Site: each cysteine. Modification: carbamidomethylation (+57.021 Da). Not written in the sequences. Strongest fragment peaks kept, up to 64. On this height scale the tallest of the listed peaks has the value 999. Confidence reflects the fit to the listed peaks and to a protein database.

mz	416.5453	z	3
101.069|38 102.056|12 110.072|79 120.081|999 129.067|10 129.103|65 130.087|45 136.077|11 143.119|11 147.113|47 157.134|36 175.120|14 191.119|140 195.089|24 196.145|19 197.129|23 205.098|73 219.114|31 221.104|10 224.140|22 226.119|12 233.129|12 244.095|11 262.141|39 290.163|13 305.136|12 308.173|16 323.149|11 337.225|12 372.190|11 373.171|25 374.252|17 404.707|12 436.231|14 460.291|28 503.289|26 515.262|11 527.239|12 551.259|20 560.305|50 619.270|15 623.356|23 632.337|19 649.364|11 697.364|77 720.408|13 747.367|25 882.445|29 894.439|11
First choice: FAFGQHGLQDK
How sure: 0.99
Elemental formula: C57H82N16O16 | Precursor error: +3.7 ppm | Explained intensity: 80% | Cleavages seen: 7 of 10 | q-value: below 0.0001 | Residues the ladder does not order: F1-A2, G4-Q5, L8-Q9
Assigned peaks: Imm-H = 110.072, Imm-F = 120.081, y1-H2O = 129.103, y1-NH3 = 130.087, y1 = 147.113, a2 = 191.119, internal HG = 195.089, internal FG = 205.098, b2 = 219.114, internal QD = 244.095, y2 = 262.141, internal HGL = 308.173, internal GQH = 323.149, y3-H2O = 372.190, y7-NH3^2+ = 404.707, internal QHGL = 436.231, y4 = 503.289, y9^2+ = 515.262, b5 = 551.259, y5 = 560.305, y6 = 697.364, y8 = 882.445

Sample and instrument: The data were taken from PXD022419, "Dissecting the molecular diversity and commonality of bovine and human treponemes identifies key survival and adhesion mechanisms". Sample conditions: material: cell pellet. Cleaved with trypsin. The mass spectrometer was Q Exactive.